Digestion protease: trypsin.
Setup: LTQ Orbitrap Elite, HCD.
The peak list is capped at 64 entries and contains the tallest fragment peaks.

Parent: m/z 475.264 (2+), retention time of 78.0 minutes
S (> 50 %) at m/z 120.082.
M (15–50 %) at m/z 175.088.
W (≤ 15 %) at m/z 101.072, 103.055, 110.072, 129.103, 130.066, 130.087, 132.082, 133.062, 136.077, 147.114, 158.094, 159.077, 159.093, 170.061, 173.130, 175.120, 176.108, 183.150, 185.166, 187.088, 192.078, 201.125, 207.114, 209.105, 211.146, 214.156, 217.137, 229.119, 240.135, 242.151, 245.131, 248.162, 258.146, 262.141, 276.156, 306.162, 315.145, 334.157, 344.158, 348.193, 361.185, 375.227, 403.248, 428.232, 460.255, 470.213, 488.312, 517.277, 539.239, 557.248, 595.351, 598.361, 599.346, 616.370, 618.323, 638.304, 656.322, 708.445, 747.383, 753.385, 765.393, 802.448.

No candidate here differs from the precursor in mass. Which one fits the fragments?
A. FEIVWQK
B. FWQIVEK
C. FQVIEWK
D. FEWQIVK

B, which is FWQIVEK.

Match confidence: confident, 99%
Fragment annotation: {"101.072": "imm. Q", "120.082": "imm. F", "129.103": "y1-H2O", "130.087": "y1-NH3", "147.114": "y1", "159.093": "imm. W", "201.125": "VE-CO internal", "214.156": "QI-CO internal", "229.119": "VE internal", "242.151": "QI internal", "258.146": "y2-H2O", "276.156": "y2", "306.162": "a2", "315.145": "WQ internal", "334.157": "b2", "375.227": "y3", "428.232": "WQI internal", "488.312": "y4", "598.361": "y5-H2O", "599.346": "y5-NH3", "616.370": "y5", "802.448": "y6"}